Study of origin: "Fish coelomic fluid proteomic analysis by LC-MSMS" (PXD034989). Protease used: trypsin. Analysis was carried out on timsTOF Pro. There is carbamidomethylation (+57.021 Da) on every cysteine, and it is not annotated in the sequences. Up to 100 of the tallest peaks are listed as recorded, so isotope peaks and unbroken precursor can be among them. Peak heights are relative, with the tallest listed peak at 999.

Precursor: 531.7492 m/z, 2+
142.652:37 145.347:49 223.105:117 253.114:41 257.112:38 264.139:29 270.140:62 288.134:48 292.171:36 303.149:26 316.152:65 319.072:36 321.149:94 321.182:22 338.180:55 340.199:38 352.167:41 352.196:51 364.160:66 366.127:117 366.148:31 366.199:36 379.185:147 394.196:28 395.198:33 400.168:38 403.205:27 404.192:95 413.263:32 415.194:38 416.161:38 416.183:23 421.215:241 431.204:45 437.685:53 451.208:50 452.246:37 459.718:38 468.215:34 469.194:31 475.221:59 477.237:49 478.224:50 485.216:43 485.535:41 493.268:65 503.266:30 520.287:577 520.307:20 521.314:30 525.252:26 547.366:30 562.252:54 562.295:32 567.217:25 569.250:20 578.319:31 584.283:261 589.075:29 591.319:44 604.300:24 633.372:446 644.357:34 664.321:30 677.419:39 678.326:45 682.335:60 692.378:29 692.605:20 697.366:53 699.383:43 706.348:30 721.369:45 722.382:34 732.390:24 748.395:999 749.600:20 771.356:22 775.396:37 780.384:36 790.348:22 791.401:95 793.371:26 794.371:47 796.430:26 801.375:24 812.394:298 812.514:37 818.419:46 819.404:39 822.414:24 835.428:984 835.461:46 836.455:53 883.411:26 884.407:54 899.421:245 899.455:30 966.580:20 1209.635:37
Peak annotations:
338.180 → y2 +YR
485.216 → y3 +M(ox)
584.283 → y4 +V
697.366 → y5 +I
812.394 → y6 +D
899.421 → y7 +S
366.127 → b3 +YSD
421.215 → y3-CH4SO
520.287 → y4-CH4SO
633.372 → y5-CH4SO
748.395 → y6-CH4SO
835.428 → y7-CH4SO
223.105 → a2
Best match: YSDIVM(ox)YR (very strong, 99%)
Modifications: oxidation on M6
Chemical formula: C47H71N11O15S
Theoretical neutral mass: 1061.4852 Da
Mass error: -1.3 ppm
Matched intensity: 56%
Cleavages seen: 6 of 7
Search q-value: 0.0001
Order not shown by the fragments: Y7-R8